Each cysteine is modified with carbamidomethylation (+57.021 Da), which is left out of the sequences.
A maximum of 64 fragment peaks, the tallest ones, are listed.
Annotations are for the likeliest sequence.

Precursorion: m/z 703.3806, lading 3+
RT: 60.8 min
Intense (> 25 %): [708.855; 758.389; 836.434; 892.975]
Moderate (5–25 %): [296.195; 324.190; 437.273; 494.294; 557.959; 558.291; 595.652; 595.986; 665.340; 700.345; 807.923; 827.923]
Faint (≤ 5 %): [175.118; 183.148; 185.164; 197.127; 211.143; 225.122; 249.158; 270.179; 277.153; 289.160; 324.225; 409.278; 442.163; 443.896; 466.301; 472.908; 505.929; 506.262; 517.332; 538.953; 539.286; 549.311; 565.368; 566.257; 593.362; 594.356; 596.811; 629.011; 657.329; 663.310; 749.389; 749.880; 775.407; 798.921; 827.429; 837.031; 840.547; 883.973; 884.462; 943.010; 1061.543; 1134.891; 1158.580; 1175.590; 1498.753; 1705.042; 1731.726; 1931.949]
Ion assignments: y1 175.118, y2 289.160, y4 549.311, y6 775.407, y9²⁺ 596.811, y10²⁺ 665.340, y11²⁺ 708.855, y12²⁺ 758.389, y13²⁺ 807.923, y14²⁺ 836.434, y15²⁺ 892.975, y15³⁺ 595.652, b2 225.122, b3 324.190, b4 437.273, b5 494.294, b6 593.362, y8-NH3 1061.543, y9-NH3 1175.590, y11-NH3²⁺ 700.345, y12-NH3 1498.753, y12-H2O²⁺ 749.389, y12-NH3²⁺ 749.880, y13-H2O²⁺ 798.921, y14-H2O²⁺ 827.429, y14-NH3²⁺ 827.923, y15-H2O²⁺ 883.973, y15-NH3²⁺ 884.462, a2 197.127, a3 296.195, a4 409.278, a5 466.301, a6 565.368, VLG internal 270.179, y15³⁺ isotope 595.986
Best candidate: [-18.0106]-ELVLGVVSHNFRPEFINR (medium, 75%)
Observed mass: 2107.120 Da

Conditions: Protein cleavage by trypsin. Peptides were fragmented with HCD and the spectra were recorded on Orbitrap Fusion Lumos.